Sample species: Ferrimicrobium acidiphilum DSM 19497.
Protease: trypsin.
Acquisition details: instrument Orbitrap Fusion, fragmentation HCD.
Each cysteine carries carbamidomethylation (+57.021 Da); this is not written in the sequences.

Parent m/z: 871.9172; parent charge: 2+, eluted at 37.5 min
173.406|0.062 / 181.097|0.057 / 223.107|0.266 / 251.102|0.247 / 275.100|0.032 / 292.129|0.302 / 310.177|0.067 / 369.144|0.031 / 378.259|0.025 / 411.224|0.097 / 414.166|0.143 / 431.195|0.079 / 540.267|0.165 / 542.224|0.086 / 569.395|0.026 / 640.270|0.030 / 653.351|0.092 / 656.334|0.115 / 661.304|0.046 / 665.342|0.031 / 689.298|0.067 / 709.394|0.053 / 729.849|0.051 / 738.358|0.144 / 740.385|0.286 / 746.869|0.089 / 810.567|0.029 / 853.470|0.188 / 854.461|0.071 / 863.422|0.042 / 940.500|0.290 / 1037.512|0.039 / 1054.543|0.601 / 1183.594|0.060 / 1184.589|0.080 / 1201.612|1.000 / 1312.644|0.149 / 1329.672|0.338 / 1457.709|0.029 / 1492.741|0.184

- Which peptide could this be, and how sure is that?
  SYYQFNSLSIETYK
Assignment confidence: 99%

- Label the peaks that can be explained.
  223.107 -> a2; 251.102 -> b2; 292.129 -> int. YQ; 310.177 -> y2; 411.224 -> y3; 414.166 -> b3; 540.267 -> y4; 542.224 -> b4; 653.351 -> y5; 656.334 -> y11-H2O^2; 661.304 -> a5; 665.342 -> y11^2; 689.298 -> b5; 738.358 -> y12-NH3^2; 740.385 -> y6; 746.869 -> y12^2; 853.470 -> y7; 940.500 -> y8; 1037.512 -> y9-NH3; 1054.543 -> y9; 1183.594 -> y10-H2O; 1184.589 -> y10-NH3; 1201.612 -> y10; 1312.644 -> y11-NH3; 1329.672 -> y11; 1492.741 -> y12

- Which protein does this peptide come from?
  Uncharacterized protein (FEAC_18960, A0A0D8FVY4), residues 385 to 398.

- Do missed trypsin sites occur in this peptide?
  Missed sites: 0.

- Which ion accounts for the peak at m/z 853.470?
  m/z 853.470 = y7; the last 7 residues (LSIETYK), charge 1+.